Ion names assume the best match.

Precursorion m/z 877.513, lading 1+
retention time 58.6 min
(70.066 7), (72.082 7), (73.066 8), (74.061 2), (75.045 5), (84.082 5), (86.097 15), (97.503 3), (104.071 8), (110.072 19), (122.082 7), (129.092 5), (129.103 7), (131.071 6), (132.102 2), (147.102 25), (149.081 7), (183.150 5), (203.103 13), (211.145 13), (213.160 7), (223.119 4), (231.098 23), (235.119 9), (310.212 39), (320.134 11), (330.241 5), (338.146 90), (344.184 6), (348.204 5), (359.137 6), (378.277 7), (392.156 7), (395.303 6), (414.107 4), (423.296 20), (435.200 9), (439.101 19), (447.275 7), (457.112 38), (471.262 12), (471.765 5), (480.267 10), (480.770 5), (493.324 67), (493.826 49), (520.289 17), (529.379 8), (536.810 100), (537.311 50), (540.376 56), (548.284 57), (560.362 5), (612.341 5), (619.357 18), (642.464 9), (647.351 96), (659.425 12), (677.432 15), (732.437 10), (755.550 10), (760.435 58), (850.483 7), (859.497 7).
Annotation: 330.241 y3 +VIV; 540.376 y5 +PI; 677.432 y6 +H; 338.146 b3 +AEH; 435.200 b4 +P; 548.284 b5 +I; 647.351 b6 +V; 760.435 b7 +I; 213.160 y2-H2O; 520.289 a5; 619.357 a6; 732.437 a7; 859.497 prec-H2O; 310.212 int. PIV; 348.204 int. HPI; 423.296 int. PIVI; 447.275 int. HPIV; 70.066 immonium P; 72.082 immonium V; 86.097 immonium L/I; 110.072 immonium H
Sequence: AEHPIVIV (very strong, 99%)
PTMs: none | Explained intensity: 48% | Bond coverage: 6 of 7 | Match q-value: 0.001 | From protein: Probable ATP-dependent RNA helicase DHX37 (DHX37, Q8IY37) | Measured neutral mass: 876.506 Da | Residues whose order the peaks leave open: A1-E2

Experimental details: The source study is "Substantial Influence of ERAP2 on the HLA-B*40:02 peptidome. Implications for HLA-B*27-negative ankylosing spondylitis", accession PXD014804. Species of origin: Homo sapiens. HLA class I peptides immunopurified from 1x10^9 cells with W6/32 antibody, eluted with 1% TFA, 5 kDa filtered; Reprosil C18-Aqua capillary column, 180 min 7-40% acetonitrile gradient, Q Exactive Plus data-dependent MS/MS. Sample conditions: strain: HMy2.C1R transfected with HLA-B*40:02; material: B lymphoblastoid cells; extract: HLA class I-bound peptides (W6/32 immunoaffinity, acid elution). The workflow contained no protease digestion step. Peptides were fragmented with HCD.